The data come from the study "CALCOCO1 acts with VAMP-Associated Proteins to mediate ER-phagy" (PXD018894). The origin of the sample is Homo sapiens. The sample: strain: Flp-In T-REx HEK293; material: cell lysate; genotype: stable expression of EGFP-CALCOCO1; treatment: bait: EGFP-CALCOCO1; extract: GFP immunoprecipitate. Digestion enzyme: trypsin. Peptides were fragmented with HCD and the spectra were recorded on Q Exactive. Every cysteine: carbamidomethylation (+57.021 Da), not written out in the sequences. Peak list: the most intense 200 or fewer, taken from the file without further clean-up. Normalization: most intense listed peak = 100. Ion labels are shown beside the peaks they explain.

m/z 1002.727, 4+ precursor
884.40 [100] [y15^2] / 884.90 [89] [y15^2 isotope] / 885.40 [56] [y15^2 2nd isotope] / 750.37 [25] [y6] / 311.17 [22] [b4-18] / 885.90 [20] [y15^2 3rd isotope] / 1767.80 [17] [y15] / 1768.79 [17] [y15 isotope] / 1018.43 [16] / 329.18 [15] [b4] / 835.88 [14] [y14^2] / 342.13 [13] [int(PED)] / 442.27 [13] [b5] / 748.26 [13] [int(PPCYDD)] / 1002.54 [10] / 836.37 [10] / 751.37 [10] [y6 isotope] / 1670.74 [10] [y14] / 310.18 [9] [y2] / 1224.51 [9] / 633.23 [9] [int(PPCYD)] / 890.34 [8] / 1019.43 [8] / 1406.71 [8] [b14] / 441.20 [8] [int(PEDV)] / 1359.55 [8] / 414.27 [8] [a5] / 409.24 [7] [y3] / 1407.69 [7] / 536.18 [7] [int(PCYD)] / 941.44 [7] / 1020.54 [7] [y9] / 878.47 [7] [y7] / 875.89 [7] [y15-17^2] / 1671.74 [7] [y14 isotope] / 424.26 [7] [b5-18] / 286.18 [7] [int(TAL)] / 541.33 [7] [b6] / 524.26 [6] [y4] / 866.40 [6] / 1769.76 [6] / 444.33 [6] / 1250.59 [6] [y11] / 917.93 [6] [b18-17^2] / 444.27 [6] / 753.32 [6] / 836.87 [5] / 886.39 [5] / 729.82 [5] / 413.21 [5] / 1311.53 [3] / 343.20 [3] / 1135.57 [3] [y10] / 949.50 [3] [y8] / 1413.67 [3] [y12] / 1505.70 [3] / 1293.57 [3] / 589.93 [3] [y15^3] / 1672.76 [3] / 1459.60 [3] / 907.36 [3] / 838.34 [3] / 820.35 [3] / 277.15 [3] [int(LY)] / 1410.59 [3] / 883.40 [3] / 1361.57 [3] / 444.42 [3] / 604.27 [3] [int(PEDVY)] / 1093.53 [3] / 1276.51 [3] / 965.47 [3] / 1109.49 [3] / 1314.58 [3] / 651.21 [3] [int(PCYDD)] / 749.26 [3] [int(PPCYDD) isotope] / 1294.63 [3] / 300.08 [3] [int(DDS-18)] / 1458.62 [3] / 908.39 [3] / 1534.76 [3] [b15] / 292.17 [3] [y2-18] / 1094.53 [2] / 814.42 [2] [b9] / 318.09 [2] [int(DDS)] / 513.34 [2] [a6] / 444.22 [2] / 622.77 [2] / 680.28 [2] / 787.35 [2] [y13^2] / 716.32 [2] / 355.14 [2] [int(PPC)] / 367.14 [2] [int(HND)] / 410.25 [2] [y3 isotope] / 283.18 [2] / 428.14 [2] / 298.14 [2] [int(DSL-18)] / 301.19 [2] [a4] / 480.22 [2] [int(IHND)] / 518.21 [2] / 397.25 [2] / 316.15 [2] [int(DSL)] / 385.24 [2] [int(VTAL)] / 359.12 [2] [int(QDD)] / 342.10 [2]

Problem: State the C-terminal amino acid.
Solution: K, that is, lysine.

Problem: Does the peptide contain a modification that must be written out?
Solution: No modification to report.

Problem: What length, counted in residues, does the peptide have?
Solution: 36 residues in total.

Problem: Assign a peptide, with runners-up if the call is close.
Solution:
* GVTALVSDAIHNDLQDDSLYLPPCYDDAAKPEDVYK 99%

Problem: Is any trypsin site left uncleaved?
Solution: Zero missed sites.

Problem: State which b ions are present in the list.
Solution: b4, b5, b6, b9, b14 and b15.

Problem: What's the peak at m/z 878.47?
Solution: The ion y7 accounts for m/z 878.47: the last 7 residues (KPEDVYK), charge 1+.

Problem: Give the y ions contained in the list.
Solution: y2, y3, y4, y6, y7, y8, y9, y10, y11, y12, y13, y14 and y15.